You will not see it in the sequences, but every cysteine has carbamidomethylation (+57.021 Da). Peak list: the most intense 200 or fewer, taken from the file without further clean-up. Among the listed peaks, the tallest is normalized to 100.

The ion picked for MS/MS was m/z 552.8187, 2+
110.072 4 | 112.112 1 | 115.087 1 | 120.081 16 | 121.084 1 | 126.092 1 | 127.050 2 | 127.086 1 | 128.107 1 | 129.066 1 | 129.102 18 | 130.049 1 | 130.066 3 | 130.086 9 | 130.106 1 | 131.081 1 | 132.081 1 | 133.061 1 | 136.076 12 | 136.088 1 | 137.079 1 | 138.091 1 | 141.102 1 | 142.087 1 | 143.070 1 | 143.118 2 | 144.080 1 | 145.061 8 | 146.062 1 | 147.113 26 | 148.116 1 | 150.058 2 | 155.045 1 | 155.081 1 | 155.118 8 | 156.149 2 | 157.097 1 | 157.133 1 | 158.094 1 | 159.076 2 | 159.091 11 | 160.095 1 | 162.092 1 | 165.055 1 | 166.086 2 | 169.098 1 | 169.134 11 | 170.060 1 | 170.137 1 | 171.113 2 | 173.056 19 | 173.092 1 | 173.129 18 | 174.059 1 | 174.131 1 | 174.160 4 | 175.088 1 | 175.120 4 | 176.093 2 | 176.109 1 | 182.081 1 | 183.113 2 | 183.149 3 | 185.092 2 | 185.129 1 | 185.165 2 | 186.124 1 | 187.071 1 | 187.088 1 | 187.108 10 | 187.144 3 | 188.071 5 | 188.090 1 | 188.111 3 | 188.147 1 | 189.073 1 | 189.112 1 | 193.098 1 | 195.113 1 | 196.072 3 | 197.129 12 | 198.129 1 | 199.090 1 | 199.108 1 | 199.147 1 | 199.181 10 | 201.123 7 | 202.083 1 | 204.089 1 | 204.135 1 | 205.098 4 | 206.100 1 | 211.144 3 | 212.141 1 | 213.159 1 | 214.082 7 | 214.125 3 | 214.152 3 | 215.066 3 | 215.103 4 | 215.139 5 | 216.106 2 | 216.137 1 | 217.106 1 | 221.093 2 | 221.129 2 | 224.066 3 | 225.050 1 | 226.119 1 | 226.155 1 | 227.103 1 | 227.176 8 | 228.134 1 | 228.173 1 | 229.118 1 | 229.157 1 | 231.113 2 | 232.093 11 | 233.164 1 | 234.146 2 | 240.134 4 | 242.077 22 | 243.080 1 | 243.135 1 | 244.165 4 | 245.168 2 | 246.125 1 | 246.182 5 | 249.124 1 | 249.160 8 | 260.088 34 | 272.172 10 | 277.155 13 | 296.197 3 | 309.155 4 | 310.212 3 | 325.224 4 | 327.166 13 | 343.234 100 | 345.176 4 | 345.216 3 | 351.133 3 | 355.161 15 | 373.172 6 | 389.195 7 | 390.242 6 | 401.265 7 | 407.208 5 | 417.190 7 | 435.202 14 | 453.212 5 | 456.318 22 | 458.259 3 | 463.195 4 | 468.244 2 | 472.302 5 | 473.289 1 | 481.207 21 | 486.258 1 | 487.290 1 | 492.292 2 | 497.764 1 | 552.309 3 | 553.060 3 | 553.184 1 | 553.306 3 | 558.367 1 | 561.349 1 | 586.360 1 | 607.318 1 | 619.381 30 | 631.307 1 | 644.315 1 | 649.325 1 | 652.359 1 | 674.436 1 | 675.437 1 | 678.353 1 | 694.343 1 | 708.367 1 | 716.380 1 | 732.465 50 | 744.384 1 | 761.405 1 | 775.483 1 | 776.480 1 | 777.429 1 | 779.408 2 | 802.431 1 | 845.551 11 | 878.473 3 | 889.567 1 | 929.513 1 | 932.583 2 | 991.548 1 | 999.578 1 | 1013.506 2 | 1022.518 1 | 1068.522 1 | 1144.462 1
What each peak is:
y3: 343.234
y6: 732.465
b3: 260.088
y5: 619.381
y1: 147.113
b3-H2O: 242.077
y4: 456.318
b2: 173.056
y1-H2O: 129.102
internal SI-CO: 173.129
b4-H2O: 355.161
internal LY: 277.155
Imm-Y: 136.076
internal PV: 197.129
internal PV-CO: 169.134
y7: 845.551
a3: 232.093
internal IL-CO: 199.181
y1-NH3: 130.086
internal IL: 227.176
a2: 145.061
internal LY-CO: 249.160
internal SI: 201.123
b4: 373.172
internal ILY: 390.242
y2: 246.182
a4: 345.176
y3-H2O: 325.224
internal LP: 211.144
a5: 458.259
internal LPV: 310.212
internal LP-CO: 183.149
y8: 932.583
b5-H2O: 468.244
internal SI-H2O: 183.113
internal LYLP: 487.290
b5: 486.258
Imm-Y M+1: 137.079
b6-H2O: 631.307
y2-H2O: 228.173
b2 M+1: 174.059
internal SI-CO M+1: 174.131
b3-H2O M+1: 243.080
y1 M+1: 148.116
b2-H2O: 155.045
internal PV M+1: 198.129
b6: 649.325
internal PV-CO M+1: 170.137
y2-NH3: 229.157
Candidates, best first:
1. DGSILYLPVK | 99%
Mods: none
Formula: C52H85N11O15
Monoisotopic mass: 1103.6227 Da
Matched intensity: 60%
Backbone bonds with an ion: 8 of 9
Species: Mus musculus
Measured neutral mass: 1103.623 Da
Residues the ladder does not order: D1-G2

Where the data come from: The sample was obtained from Mus musculus. The digestion used trypsin. Mass spectrometer used: Q Exactive. Note that fragments of known charge are reported as if singly charged.